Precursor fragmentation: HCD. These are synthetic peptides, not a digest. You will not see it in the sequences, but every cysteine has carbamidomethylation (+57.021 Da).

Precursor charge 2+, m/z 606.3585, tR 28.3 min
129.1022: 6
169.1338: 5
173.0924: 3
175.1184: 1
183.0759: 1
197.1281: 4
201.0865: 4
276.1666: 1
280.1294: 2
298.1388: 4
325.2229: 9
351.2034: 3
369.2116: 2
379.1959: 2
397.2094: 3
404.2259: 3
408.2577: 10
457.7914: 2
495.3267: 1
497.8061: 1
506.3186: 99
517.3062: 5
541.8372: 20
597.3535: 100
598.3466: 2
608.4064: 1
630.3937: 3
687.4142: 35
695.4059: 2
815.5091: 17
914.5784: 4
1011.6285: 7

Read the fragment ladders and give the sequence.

Taking the precursor at m/z 606.3585 with its charge of 2+, we get a neutral mass of 1210.702 Da.

y series, read from the C-terminus, beginning at water plus a proton (19.018):
y1 175.1184: +156.1006 = R
y2 276.1666: +101.0482 = T
y3 404.2259: +128.0593 = Q
y4 517.3062: +113.0803 = L/I
y5 630.3937: +113.0875 = L/I
y6 687.4142: +57.0205 = G
y7 815.5091: +128.0949 = K
y8 914.5784: +99.0693 = V
y9 1011.6285: +97.0501 = P
Step from the last y ion to MH+: 200.08 = a gap that may be A + E (this step gives no order)

We read the b series from the N-terminus, starting from a proton (1.007):
b2 201.0865: +200.0792 = a gap that may be A + E (this step gives no order)
b3 298.1388: +97.0523 = P
b4 397.2094: +99.0706 = V
b ion 695.4059: +298.1965 = a stretch of undetermined residues

Reading, N- to C-terminus: {200.0792}PVKGLLQTR (unresolved stretches are given as masses). Read L as L or I.

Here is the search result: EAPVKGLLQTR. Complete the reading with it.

Gap 200.0792 -> EA (200.080)
Whole peptide: calculated 1210.703 Da, measured 1210.702.

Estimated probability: 99%
Ion assignments:
mz,ion
175.1184,y1
276.1666,y2
404.2259,y3
517.3062,y4
630.3937,y5
687.4142,y6
815.5091,y7
408.2577,y7++
914.5784,y8
457.7914,y8++
1011.6285,y9
506.3186,y9++
541.8372,y10++
201.0865,b2
298.1388,b3
397.2094,b4
695.4059,b7
497.8061,y9-NH3++
183.0759,b2-H2O
280.1294,b3-H2O
379.1959,b4-H2O
173.0924,a2
369.2116,a4
597.3535,p-H2O++
169.1338,internal PV-CO
197.1281,internal PV
325.2229,internal PVK
495.3267,internal PVKGL